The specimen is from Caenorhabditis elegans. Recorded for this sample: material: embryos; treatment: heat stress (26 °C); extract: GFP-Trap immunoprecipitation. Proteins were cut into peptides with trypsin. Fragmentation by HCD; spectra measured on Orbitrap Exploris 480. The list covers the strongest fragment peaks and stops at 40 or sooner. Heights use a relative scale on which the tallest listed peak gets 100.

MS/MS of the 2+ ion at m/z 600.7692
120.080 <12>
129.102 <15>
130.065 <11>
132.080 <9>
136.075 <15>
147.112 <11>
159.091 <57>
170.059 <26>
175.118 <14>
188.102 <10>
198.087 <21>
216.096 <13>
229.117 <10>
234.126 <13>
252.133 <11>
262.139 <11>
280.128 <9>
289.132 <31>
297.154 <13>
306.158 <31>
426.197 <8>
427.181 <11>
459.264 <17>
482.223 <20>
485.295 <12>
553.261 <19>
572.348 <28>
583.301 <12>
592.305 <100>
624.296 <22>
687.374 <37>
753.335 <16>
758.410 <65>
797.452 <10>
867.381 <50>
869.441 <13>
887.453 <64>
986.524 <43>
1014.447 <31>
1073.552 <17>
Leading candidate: WFNEAAGYDK (very strong)
Modified residues: none; Elemental formula: C56H73N13O17; Calculated monoisotopic mass: 1199.5247 Da; Mass error: -0.7 ppm; Cleavages seen: 8 of 9; Protein: hydroxymethylglutaryl-CoA lyase (CELE_Y71G12B.10, Q95XN1); Protein positions: 292-301; Order not shown by the fragments: G7-Y8
Explained peaks: 120.080 (imm(F)); 129.102 (y1-H2O); 136.075 (imm(Y)); 147.112 (y1); 159.091 (imm(W)); 262.139 (y2); 306.158 (a2); 482.223 (y4); 553.261 (y5); 624.296 (y6); 753.335 (y7); 867.381 (y8); 1014.447 (y9)